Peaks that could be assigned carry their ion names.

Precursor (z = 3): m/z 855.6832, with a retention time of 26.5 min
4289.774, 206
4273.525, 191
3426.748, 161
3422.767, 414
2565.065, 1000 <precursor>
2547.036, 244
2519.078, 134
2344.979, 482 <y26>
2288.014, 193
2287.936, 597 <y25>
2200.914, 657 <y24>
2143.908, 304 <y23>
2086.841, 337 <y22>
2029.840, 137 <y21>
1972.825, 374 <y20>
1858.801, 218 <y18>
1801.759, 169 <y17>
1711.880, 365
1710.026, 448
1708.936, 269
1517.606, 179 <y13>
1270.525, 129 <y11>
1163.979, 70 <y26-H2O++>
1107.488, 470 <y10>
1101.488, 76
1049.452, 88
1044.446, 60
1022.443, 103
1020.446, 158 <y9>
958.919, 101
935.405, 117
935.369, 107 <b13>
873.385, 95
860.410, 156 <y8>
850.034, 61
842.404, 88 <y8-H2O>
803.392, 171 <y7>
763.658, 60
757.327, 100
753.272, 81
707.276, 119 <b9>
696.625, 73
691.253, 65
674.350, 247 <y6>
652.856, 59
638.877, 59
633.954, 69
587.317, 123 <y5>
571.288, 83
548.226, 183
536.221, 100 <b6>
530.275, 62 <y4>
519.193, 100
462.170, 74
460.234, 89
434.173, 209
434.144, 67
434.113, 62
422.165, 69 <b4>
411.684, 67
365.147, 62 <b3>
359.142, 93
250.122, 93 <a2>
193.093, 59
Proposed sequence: [Carbamidomethyl]-YGSGGGGGGGGGGLSC[Carbamidomethyl]YSC[Carbamidomethyl]GESGHFAR
How sure: favoured
Other possibilities: none
Measured neutral mass: 2564.028 Da

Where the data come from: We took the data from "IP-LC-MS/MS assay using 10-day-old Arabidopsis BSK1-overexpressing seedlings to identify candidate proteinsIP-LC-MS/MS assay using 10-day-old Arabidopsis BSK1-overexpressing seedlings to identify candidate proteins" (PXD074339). Sample organism: Arabidopsis thaliana. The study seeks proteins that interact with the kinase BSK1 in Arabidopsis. Experimental condition: material: seedlings; time: 10 days; extract: anti-GFP immunoprecipitation. The proteins had been digested by trypsin. The spectra come from timsTOF Pro, and fragmentation was by CID.